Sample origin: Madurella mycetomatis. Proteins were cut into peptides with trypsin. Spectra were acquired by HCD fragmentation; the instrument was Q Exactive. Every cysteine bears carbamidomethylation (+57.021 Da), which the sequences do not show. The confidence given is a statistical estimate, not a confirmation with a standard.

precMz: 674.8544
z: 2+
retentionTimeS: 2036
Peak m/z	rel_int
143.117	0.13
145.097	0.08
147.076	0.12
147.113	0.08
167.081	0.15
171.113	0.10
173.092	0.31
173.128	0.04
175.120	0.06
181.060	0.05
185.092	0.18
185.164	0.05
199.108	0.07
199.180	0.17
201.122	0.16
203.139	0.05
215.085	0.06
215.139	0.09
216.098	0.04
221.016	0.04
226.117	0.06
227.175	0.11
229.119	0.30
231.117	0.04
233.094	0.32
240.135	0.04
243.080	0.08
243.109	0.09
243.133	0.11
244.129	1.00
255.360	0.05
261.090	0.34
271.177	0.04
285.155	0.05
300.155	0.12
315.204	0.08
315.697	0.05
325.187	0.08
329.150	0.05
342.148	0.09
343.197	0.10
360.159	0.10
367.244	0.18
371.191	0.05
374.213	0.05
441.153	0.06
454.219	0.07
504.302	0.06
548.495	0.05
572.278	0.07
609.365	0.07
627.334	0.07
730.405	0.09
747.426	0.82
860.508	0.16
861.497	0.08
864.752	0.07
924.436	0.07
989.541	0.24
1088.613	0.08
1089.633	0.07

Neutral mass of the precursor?
It is 1347.694 Da, since (m/z − 1.00728) × 2 gives that value.

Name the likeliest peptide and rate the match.
EMVELPLRHPQ (99%)

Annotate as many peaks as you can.
y_1 147.08 | int(VE-CO) 201.12 | int(EL-CO) 215.14 | y_2-H2O 226.12 | int(VE) 229.12 | int(MV) 231.12 | a_2 233.09 | b_2-H2O 243.08 | int(EL) 243.13 | y_2 244.13 | b_2 261.09 | b_3-H2O 342.15 | b_3 360.16 | int(PLR) 367.24 | y_6 2+ 374.21 | int(PLRH) 504.30 | y_6-NH3 730.41 | y_6 747.43 | y_7 860.51 | y_8 989.54 | y_9 1088.61

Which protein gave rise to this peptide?
Cell division control protein 48 (MMYC01_207717, A0A175VYV0), residues 238 to 248.